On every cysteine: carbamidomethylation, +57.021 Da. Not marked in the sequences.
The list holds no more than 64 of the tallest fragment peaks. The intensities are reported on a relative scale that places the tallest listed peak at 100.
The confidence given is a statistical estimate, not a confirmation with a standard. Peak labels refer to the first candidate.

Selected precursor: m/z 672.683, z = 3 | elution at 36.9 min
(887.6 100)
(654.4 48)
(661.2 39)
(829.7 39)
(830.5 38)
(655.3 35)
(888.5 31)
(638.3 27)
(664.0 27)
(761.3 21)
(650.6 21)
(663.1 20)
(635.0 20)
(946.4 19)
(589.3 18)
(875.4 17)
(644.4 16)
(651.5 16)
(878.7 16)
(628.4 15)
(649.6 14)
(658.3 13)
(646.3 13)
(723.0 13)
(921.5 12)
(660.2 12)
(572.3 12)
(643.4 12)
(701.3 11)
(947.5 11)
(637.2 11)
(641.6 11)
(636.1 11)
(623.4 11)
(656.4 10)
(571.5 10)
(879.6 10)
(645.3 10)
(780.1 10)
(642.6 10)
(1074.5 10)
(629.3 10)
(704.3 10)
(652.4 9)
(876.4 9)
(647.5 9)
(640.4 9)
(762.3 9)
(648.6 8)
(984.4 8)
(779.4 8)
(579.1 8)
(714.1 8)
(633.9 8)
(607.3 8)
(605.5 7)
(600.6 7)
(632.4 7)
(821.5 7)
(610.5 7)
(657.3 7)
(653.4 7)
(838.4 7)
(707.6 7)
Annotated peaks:
589.3,y5
704.3,y6 +D
761.3,y7 +G
875.4,y8 +N
946.4,y9 +A
1074.5,y10 +Q
658.3,y12++ +KL
723.0,y13++ +E
779.4,y14++ +L
829.7,y15++ +T
887.6,y16++ +D
701.3,b6
571.5,b10++
628.4,b11++ +N
921.5,b17++
762.3,y7 13C
876.4,y8 13C
947.5,y9 13C
Peptide call: NKDTLEKLQANGDSLVDR [99%]
Modified residues: none
Explained intensity: 34%
Taxon: Mus musculus
Measured neutral mass: 2015.027 Da

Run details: Organism: Mus musculus. Sample conditions: material: pulmonary artery smooth muscle cells; genotype: BMPR2 mutant, PERK conditional knockout; treatment: hypoxia. The peptides come from proteins digested with trypsin. For these measurements the instrument was Orbitrap Fusion ETD. The fragment scans are low resolution (about ±0.5 m/z).